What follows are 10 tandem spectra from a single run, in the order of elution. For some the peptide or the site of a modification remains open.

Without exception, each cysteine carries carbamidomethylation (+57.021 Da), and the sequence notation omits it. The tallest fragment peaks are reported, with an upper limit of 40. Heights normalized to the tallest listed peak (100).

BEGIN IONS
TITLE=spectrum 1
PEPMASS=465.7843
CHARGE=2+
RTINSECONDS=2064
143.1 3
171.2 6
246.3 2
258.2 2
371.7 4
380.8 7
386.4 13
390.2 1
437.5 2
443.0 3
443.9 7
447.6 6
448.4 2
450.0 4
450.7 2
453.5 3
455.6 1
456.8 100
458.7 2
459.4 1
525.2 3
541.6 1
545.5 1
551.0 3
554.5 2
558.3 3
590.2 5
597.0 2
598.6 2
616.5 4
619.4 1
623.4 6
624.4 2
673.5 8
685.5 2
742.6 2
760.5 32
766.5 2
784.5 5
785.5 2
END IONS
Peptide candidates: {"GLSGGTVIVK": "99%"}
Mods: none
Share of listed intensity explained: 68%
Protein match: Glutamate synthase, large subunit (gltB, A0A0H3KEH4)
Location: 1296-1305
Marked peaks: 246.3 y2, 616.5 y6, 673.5 y7, 760.5 y8, 380.8 y8^2+, 171.2 b2, 258.2 b3, 685.5 b8, 784.5 b9, 554.5 b7-18, 143.1 a2, 456.8 precursor-18^2+, 785.5 b9 iso1

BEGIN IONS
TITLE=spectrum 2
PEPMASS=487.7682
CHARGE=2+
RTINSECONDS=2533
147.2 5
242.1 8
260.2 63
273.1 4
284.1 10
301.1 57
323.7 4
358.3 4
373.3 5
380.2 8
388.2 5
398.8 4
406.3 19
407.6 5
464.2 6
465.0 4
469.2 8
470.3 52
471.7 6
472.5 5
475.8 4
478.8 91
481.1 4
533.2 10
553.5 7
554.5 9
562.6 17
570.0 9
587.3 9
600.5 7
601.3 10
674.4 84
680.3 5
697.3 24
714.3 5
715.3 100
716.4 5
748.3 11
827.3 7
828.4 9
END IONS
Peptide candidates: {"YHSVLDLK": "99%"}
Mods: none
Share of listed intensity explained: 71%
Marked peaks: 147.2 y1, 260.2 y2, 587.3 y5, 674.4 y6, 406.3 y7^2+, 301.1 b2, 388.2 b3, 715.3 b6, 828.4 b7, 242.1 y2-18, 284.1 b2-17, 469.2 b4-18, 697.3 b6-18, 273.1 a2, 478.8 precursor-18^2+, 716.4 b6 iso1

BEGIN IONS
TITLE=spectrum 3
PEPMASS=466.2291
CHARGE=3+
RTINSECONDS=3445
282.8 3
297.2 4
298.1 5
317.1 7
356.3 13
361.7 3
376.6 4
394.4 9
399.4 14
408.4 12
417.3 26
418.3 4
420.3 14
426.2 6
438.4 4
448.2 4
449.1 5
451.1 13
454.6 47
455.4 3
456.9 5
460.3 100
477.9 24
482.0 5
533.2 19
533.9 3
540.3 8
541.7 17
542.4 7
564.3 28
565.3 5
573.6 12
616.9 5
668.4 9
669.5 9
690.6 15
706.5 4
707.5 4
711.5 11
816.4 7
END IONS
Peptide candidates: {"QWQDKFFNQR": "99%"}
Mods: none
Share of listed intensity explained: 59%
Protein match: Acetolactate synthase (ilvB, A0A0H3K9N7)
Location: 506-515
Marked peaks: 417.3 y3, 564.3 y4, 282.8 y4^2+, 711.5 y5, 356.3 y5^2+, 420.3 y6^2+, 477.9 y7^2+, 541.7 y8^2+, 297.2 b2-18, 298.1 b2-17, 426.2 b3-17, 540.3 b4-18, 668.4 b5-18, 816.4 b6-17, 408.4 b6-18^2+, 460.3 precursor-18^3+, 418.3 y3 iso1, 565.3 y4 iso1

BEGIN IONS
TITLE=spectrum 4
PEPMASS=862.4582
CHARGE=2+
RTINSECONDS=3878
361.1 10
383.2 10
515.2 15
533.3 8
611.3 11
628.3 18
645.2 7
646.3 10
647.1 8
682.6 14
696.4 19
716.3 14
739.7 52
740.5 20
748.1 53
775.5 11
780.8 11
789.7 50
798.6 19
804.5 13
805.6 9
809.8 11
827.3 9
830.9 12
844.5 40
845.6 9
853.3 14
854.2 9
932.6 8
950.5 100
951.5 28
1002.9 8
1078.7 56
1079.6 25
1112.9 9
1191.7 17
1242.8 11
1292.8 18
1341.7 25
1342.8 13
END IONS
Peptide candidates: {"NDMATIKPEEIVHVK": "99%"}
Mods: none
Share of listed intensity explained: 61%
Protein match: Cmp binding factor 1 (NWMN_1734, A0A0H3KHB0)
Location: 55-69
Marked peaks: 383.2 y3, 950.5 y8, 1078.7 y9, 1191.7 y10, 1292.8 y11, 682.6 y12^2+, 748.1 y13^2+, 361.1 b3, 533.3 b5, 646.3 b6, 1242.8 b11, 1341.7 b12, 789.7 b14^2+, 932.6 y8-18, 515.2 b5-18, 628.3 b6-18, 951.5 y8 iso1, 1079.6 y9 iso1, 1342.8 b12 iso1

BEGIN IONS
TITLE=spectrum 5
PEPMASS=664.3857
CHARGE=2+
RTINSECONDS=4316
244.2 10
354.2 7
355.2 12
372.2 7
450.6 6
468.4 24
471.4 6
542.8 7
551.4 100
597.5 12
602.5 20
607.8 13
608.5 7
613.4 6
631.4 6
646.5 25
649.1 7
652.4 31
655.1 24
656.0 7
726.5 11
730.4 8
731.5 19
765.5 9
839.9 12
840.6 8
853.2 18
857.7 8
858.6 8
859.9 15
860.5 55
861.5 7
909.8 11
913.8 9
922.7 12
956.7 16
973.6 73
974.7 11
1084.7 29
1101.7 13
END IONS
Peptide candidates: {"LLKLEEMVQPK": "70%", "LIKLEEMVQPK": "30%"}
Marked peaks (best match): 244.2 y2, 372.2 y3, 471.4 y4, 602.5 y5, 731.5 y6, 860.5 y7, 973.6 y8, 1101.7 y9, 551.4 y9^2+, 468.4 b4, 597.5 b5, 726.5 b6, 857.7 b7, 956.7 b8, 1084.7 b9, 354.2 y3-18, 450.6 b4-18, 355.2 y3-17 or b3, 861.5 y7 iso1, 974.7 y8 iso1

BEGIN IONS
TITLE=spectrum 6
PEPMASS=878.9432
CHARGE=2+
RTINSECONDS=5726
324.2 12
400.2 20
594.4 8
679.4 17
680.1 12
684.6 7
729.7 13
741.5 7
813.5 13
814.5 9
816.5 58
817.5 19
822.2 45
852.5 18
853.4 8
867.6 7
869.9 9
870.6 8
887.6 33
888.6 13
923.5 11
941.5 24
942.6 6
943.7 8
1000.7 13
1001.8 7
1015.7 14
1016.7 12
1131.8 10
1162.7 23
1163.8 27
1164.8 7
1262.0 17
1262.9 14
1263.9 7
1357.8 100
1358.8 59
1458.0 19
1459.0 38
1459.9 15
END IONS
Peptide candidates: {"GGPGMPEMLAPTSSIVGR": "90%"}
Mods: none
Share of listed intensity explained: 61%
Protein match: Dihydroxy-acid dehydratase (ilvD, A6QIQ0)
Location: 440-457
Marked peaks: 816.5 y8, 887.6 y9, 1000.7 y10, 1131.8 y11, 1357.8 y13, 679.4 y13^2+, 822.2 y16^2+, 400.2 b5, 941.5 b10, 852.5 b9-18, 923.5 b10-18, 869.9 precursor-18^2+, 817.5 y8 iso1, 853.4 b9-18 iso1, 888.6 y9 iso1, 942.6 b10 iso1, 1001.8 y10 iso1, 1358.8 y13 iso1

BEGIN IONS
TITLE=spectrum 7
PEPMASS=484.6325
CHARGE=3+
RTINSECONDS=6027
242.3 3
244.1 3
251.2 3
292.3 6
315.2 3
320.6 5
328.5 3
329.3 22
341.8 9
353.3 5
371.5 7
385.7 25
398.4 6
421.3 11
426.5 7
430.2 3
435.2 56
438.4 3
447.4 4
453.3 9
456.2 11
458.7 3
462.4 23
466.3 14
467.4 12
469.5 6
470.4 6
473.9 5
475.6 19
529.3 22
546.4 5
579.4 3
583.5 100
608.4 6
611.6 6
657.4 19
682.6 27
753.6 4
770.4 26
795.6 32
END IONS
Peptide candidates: {"DKDAVQIVPLIIK": "99%"}
Mods: none
Share of listed intensity explained: 72%
Protein match: Phosphoglucomutase (pgcA, Q99RE2)
Location: 402-414
Marked peaks: 583.5 y5, 292.3 y5^2+, 682.6 y6, 341.8 y6^2+, 795.6 y7, 398.4 y7^2+, 462.4 y8^2+, 244.1 b2, 430.2 b4, 529.3 b5, 657.4 b6, 329.3 b6^2+, 770.4 b7, 385.7 b7^2+, 435.2 b8^2+, 242.3 y2-18, 469.5 y4-17

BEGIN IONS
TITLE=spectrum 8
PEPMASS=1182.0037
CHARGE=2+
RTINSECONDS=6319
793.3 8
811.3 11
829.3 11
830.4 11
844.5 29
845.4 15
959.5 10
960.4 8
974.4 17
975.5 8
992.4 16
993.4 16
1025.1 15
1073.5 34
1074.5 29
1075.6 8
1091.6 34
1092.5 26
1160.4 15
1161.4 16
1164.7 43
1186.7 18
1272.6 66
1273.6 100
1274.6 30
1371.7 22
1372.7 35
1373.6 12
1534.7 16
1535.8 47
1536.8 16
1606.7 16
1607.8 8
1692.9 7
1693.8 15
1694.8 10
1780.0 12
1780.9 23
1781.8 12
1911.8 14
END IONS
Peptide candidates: {"EGEHMSSAYVSPEDFYEVMR": "90%"}
Mods: none
Share of listed intensity explained: 43%
Protein match: Poly(ribitol-phosphate) beta-N-acetylglucosaminyltransferase TarS (tarS, A0A0H3JPC6)
Location: 208-227
Marked peaks: 844.5 y6, 959.5 y7, 1272.6 y10, 1371.7 y11, 1534.7 y12, 1692.9 y14, 829.3 b8, 992.4 b9, 1091.6 b10, 811.3 b8-18, 974.4 b9-18, 1073.5 b10-18, 1160.4 b11-18, 845.4 y6 iso1, 975.5 b9-18 iso1, 1074.5 b10-18 iso1, 1092.5 b10 iso1

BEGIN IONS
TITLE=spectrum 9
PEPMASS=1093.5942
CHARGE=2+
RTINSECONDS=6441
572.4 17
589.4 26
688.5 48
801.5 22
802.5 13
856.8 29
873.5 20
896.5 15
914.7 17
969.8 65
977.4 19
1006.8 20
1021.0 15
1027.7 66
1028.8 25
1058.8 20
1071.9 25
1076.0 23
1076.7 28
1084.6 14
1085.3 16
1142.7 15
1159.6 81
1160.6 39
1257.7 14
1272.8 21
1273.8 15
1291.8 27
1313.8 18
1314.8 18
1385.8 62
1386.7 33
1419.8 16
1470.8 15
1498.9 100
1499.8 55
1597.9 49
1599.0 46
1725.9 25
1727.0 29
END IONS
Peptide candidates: {"FTPEREIGNDLLIVQNLSK": "99%"}
Mods: none
Share of listed intensity explained: 79%
Protein match: ABC transporter ATP-binding protein (NWMN_1303, A0A0H3KCP0)
Location: 309-327
Marked peaks: 589.4 y5, 688.5 y6, 801.5 y7, 914.7 y8, 1027.7 y9, 1142.7 y10, 1313.8 y12, 856.8 y15^2+, 969.8 y17^2+, 873.5 b7, 1159.6 b10, 1272.8 b11, 1385.8 b12, 1498.9 b13, 1597.9 b14, 1725.9 b15, 1470.8 a13, 1084.6 precursor-18^2+, 802.5 y7 iso1, 1028.8 y9 iso1, 1160.6 b10 iso1, 1273.8 b11 iso1, 1314.8 y12 iso1, 1386.7 b12 iso1, 1499.8 b13 iso1, 1599.0 b14 iso1, 1727.0 b15 iso1

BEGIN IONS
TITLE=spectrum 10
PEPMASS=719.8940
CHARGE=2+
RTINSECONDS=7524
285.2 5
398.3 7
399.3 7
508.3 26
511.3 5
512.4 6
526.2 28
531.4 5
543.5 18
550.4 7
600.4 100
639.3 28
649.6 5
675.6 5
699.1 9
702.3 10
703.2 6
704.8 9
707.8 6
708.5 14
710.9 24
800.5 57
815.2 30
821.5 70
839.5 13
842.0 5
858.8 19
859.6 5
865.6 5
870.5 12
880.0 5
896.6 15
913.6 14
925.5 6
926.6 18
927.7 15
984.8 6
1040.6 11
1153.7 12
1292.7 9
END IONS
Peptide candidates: {"(pyro)-QLETALSIGPDAIK": "90%"}
Mods: cyclisation to pyroglutamate on the N-terminus
Share of listed intensity explained: 65%
Protein match: pyridoxal kinase (thiD, A0A0H3K777)
Location: 64-77
Marked peaks: 543.5 y5, 600.4 y6, 800.5 y8, 913.6 y9, 984.8 y10, 526.2 b5, 639.3 b6, 839.5 b8, 1292.7 b13, 508.3 b5-18, 708.5 b7-18, 821.5 b8-18, 896.6 b9 or y9-17, 710.9 precursor-18^2+

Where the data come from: Sample source (organism): Staphylococcus aureus subsp. aureus str. Newman. The proteins were cleaved with trypsin. Acquired with CID fragmentation. Fragments were measured at unit resolution, so match them within 0.5 m/z.